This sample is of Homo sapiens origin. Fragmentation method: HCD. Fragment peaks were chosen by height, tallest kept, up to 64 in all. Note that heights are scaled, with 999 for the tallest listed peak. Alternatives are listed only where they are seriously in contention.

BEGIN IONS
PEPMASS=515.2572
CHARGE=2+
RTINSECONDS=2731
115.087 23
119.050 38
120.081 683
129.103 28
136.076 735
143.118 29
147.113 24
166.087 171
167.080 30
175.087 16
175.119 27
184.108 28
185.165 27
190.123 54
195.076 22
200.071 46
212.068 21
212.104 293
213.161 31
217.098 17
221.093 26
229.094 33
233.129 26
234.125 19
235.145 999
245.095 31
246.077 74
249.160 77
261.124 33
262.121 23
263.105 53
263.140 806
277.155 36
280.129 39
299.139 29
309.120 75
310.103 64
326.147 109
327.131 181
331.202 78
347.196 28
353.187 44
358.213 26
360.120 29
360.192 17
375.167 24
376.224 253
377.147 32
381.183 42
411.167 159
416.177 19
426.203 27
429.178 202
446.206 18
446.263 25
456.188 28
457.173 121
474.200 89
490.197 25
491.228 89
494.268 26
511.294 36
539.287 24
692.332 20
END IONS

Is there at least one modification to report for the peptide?
No, none.

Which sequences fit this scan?
* YVLYPNNF: high, 95%

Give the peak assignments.
F immonium 120.08
Y immonium 136.08
y1 166.09
int PN-CO 184.11
int VL-CO 185.17
int PN 212.10
int VL 213.16
int NN 229.09
int YP-CO 233.13
a2 235.15
int LY-CO 249.16
int YP 261.12
y2-H2O 262.12
y2-NH3 263.11
b2 263.14
int LY 277.16
y2 280.13
int PNN 326.15
b3-H2O 358.21
int YPN 375.17
b3 376.22
y3-NH3 377.15
y4-NH3 474.20
y4 491.23
a4 511.29
b4 539.29

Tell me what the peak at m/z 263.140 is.
At m/z 263.140 the ion is b2, which denotes the first 2 residues (YV), charge 1+.

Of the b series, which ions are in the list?
b2, b3 and b4.

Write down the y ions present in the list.
y1, y2 and y4.